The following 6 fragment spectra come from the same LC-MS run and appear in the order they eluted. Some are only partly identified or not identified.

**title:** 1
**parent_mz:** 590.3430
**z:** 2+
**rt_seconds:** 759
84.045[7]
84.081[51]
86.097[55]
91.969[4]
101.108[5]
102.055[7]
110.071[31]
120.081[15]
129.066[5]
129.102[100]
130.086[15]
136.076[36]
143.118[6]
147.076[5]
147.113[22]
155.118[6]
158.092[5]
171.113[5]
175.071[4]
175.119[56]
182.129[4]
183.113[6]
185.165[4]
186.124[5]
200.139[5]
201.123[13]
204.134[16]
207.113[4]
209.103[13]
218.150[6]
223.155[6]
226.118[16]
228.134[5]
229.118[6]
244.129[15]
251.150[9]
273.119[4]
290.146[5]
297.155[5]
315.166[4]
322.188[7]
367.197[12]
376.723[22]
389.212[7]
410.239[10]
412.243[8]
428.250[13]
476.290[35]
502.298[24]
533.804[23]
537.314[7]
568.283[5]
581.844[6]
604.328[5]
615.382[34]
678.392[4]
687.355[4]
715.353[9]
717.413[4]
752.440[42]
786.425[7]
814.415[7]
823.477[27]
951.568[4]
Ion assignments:
  175.119 y1 +R
  290.146 y2 +D
  389.212 y3 +V
  502.298 y4 +L
  615.382 y5 +L
  752.440 y6 +H
  376.723 y6^2+
  823.477 y7 +A
  412.243 y7^2+
  951.568 y8 +K
  476.290 y8^2+
  533.804 y9^2+ +D
  229.118 b2 +ID
  428.250 b4 +KA
  678.392 b6 +HL
  158.092 y1-NH3
  273.119 y2-NH3
  410.239 b4-H2O
  201.123 a2
  200.139 int KA
  209.103 int AH
  223.155 int HL-CO
  244.129 int DK
  251.150 int HL
  315.166 int DKA
  322.188 int AHL
  84.081 immonium K-NH3
  86.097 immonium L/I
  101.108 immonium K
  110.071 immonium H
ID: IDKAHLLVDR - 0.90
Mods: none; Theoretical neutral mass: 1178.6772 Da; Backbone bonds with an ion: 9 of 9; Precursor neutral mass: 1178.671 Da

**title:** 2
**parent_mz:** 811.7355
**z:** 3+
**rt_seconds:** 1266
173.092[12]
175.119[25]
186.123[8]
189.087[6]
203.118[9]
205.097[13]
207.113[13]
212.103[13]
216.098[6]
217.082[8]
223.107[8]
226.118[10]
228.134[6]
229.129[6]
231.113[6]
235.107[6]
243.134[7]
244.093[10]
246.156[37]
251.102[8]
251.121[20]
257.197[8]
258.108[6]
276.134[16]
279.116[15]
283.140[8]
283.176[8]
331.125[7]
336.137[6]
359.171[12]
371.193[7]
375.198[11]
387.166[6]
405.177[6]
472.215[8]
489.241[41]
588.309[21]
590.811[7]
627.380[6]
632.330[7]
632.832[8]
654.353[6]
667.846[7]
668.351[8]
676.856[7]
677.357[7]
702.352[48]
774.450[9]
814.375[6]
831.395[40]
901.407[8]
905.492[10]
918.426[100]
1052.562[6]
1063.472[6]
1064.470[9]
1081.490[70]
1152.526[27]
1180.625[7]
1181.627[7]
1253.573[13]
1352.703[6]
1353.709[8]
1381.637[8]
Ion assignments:
  175.119 y1 +R
  246.156 y2 +A
  375.198 y3 +E
  489.241 y4 +N
  588.309 y5 +V
  702.352 y6 +N
  831.395 y7 +E
  918.426 y8 +S
  1081.490 y9 +Y
  1152.526 y10 +A
  1253.573 y11 +T
  1381.637 y13 +GA
  257.197 b2 +KK
  627.380 b5 +LEQ
  774.450 b6 +F
  905.492 b7 +M
  1052.562 b8 +F
  1180.625 b10 +GA
  590.811 b10^2+
  1352.703 b12 +TA
  676.856 b12^2+
  229.129 y2-NH3
  472.215 y4-NH3
  814.375 y7-NH3
  901.407 y8-NH3
  1063.472 y9-H2O
  1064.470 y9-NH3
  632.330 b11-H2O^2+
  667.846 b12-H2O^2+
  173.092 int AT
  189.087 int SE-CO
  205.097 int FG
  207.113 int AY-CO
  216.098 int EN-CO
  217.082 int SE
  223.107 int YS-CO
  235.107 int AY
  243.134 int LE
  244.093 int EN
  251.102 int YS
  251.121 int FM-CO
  258.108 int EQ
  276.134 int QF
  279.116 int FM
  331.125 int SEN
  336.137 int MFG
  371.193 int LEQ
  387.166 int EQF-H2O
  405.177 int EQF
  632.832 b11-H2O^2+ isotope
  668.351 b12-H2O^2+ isotope
  677.357 b12^2+ isotope
  1181.627 b10 isotope
  1353.709 b12 isotope
ID: KKLEQFMFGATAYSENVNEAR - 0.99
Mods: none; Theoretical neutral mass: 2432.1794 Da; Backbone bonds with an ion: 16 of 20; Precursor neutral mass: 2432.185 Da

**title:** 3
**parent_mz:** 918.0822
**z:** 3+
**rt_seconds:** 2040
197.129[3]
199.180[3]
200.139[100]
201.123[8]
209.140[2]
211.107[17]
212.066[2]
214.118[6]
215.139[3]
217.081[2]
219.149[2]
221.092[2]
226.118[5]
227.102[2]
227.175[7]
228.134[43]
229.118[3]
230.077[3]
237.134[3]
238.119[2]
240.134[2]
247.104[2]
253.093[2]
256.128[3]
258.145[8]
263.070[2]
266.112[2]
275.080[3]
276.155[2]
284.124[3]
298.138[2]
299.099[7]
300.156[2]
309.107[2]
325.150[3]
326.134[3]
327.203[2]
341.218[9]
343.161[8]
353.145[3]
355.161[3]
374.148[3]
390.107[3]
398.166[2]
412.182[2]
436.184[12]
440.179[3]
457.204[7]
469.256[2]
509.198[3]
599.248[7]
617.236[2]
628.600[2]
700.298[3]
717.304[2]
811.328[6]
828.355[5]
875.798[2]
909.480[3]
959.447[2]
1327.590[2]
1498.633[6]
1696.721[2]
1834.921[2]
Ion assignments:
  276.155 y2 +EK
  436.184 y3 +C(+57.02)
  599.248 y4 +Y
  700.298 y5 +T
  828.355 y6 +Q
  1696.721 y14
  228.134 b2 +NL
  343.161 b3 +D
  457.204 b4 +N
  617.236 b5 +C(+57.02)
  258.145 y2-H2O
  811.328 y6-NH3
  211.107 b2-NH3
  325.150 b3-H2O
  326.134 b3-NH3
  440.179 b4-NH3
  200.139 a2
  199.180 int II-CO
  201.123 int LD-CO
  214.118 int VN
  227.175 int II
  229.118 int LD
  230.077 int DN
  253.093 int DH
  263.070 int M(+15.99)D
  275.080 int NC(+57.02)
  300.156 int LAD
  327.203 int VNI
  341.218 int NII
  374.148 int NC(+57.02)V
  390.107 int DNC(+57.02)
ID: NLDNC(+57.02)VNIILLADHGM(+15.99)DQTYC(+57.02)EK - 0.90
Mods: carbamidomethylation on C5, oxidation on M16 and carbamidomethylation on C21; Theoretical neutral mass: 2751.2302 Da; Backbone bonds with an ion: 10 of 22; Precursor neutral mass: 2751.225 Da

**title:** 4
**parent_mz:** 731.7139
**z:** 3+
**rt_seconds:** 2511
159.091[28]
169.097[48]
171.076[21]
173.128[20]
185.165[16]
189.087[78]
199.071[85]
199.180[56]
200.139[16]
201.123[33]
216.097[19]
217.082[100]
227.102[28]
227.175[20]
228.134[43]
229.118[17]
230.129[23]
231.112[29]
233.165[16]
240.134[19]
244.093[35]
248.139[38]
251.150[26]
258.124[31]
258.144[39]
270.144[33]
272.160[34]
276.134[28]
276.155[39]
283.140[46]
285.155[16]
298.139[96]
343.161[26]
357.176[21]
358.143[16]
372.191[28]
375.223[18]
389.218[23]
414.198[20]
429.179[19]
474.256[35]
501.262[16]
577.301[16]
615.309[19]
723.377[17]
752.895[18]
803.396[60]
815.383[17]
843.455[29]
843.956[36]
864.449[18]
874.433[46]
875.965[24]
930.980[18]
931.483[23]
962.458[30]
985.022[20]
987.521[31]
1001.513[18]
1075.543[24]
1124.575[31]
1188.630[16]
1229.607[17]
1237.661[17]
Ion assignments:
  276.155 y2 +EK
  375.223 y3 +V
  577.301 y5 +MA
  803.396 y7 +PE
  874.433 y8 +A
  987.521 y9 +L
  1124.575 y10 +H
  1237.661 y11 +I
  217.082 b2 +DT
  258.144 y2-H2O
  752.895 y14-NH3^2+
  930.980 y17-NH3^2+
  199.071 b2-H2O
  298.139 b3-H2O
  189.087 a2
  285.155 int QGV
  343.161 int VQD
  357.176 int QDI
  358.143 int PEM
  414.198 int DIQG
  429.179 int APEM
  931.483 y17-NH3^2+ isotope
ID: DTVQDIQGVIHLAPEMAVEK - 0.90
Mods: none; Theoretical neutral mass: 2192.1147 Da; Backbone bonds with an ion: 9 of 19; Precursor neutral mass: 2192.120 Da

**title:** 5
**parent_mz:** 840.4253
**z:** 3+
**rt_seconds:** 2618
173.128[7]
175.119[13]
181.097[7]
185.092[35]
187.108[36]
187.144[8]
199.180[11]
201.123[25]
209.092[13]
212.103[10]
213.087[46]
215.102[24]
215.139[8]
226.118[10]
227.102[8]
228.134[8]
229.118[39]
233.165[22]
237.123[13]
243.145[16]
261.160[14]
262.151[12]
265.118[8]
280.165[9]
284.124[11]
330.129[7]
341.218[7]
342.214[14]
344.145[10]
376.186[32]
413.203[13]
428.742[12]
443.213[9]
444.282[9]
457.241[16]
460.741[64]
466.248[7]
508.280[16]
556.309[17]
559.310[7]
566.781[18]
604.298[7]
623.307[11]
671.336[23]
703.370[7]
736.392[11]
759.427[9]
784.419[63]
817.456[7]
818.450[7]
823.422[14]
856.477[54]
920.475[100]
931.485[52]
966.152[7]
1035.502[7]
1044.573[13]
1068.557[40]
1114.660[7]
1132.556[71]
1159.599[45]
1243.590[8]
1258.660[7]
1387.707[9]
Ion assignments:
  508.280 y4
  623.307 y5 +D
  736.392 y6 +L
  823.422 y7 +S
  920.475 y8 +P
  460.741 y8^2+
  1035.502 y9 +D
  1132.556 y10 +P
  566.781 y10^2+
  243.145 b2 +NK
  342.214 b3 +V
  457.241 b4 +D
  556.309 b5 +V
  671.336 b6 +D
  784.419 b7 +L
  931.485 b8 +F
  466.248 b8^2+
  1044.573 b9 +I
  1159.599 b10 +D
  1258.660 b11 +V
  1387.707 b12 +E
  444.282 y4-CH4SO
  559.310 y5-CH4SO
  759.427 y7-CH4SO
  856.477 y8-CH4SO
  428.742 y8-CH4SO^2+
  1068.557 y10-CH4SO
  1243.590 y11-H2O
  226.118 b2-NH3
  173.128 int SL-CO
  185.092 int PS
  187.108 int VD-CO
  187.144 int TL-CO
  201.123 int SL
  209.092 int EP-H2O
  213.087 int PD
  215.102 int VD
  215.139 int TL
  227.102 int EP
  229.118 int DL
  233.165 int LF-CO
  261.160 int LF
  330.129 int DVD
  344.145 int DVE
  376.186 int DLF
  413.203 int DPSL
  443.213 int DVDL
ID: NKVDVDLFIDVEPDPSLDM(+15.99)TLK - 0.99
Mods: oxidation on M19; Theoretical neutral mass: 2518.2513 Da; Backbone bonds with an ion: 17 of 21; Precursor neutral mass: 2518.254 Da

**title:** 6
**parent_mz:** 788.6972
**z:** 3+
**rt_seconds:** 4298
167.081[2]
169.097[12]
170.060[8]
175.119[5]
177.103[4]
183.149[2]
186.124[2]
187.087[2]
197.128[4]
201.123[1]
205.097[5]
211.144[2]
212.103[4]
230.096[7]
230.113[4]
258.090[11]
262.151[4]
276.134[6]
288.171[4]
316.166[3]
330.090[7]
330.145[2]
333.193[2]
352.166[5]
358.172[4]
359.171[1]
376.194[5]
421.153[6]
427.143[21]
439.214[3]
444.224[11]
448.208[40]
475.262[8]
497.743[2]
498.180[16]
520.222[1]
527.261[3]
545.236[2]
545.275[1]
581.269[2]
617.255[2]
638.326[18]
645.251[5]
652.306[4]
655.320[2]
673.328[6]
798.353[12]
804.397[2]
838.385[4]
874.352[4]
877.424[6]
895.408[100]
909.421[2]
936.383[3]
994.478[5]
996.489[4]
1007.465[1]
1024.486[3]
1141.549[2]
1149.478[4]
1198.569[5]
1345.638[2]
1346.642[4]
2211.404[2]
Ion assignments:
  175.119 y1 +R
  262.151 y2 +S
  376.194 y3 +N
  475.262 y4 +V
  638.326 y5 +Y
  798.353 y6 +C(+57.02)
  895.408 y7 +P
  448.208 y7^2+
  994.478 y8 +V
  497.743 y8^2+
  1141.549 y9 +F
  1198.569 y10 +G
  1345.638 y11 +F
  673.328 y11^2+
  359.171 y3-NH3
  874.352 b7-NH3
  1149.478 b9-NH3
  169.097 int PA
  177.103 int FG-CO
  197.128 int VP
  205.097 int FG
  212.103 int QT-H2O
  230.096 int PC(+57.02)-CO
  230.113 int QT
  258.090 int PC(+57.02)
  276.134 int FQ
  316.166 int PAF
  352.166 int FGF
  358.172 int QTQ
  421.153 int PC(+57.02)Y
  444.224 int PAFQ
  520.222 int VPC(+57.02)Y
  545.275 int PAFQT
ID: C(+57.02)WPAFQTQFGFVPC(+57.02)YVNSR - 0.75; alternatively WC(+57.02)PAFQTQFGFVPC(+57.02)YVNSR - 0.25
Precursor neutral mass: 2363.070 Da

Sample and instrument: The digest was prepared with trypsin. These are HCD spectra acquired on Q Exactive.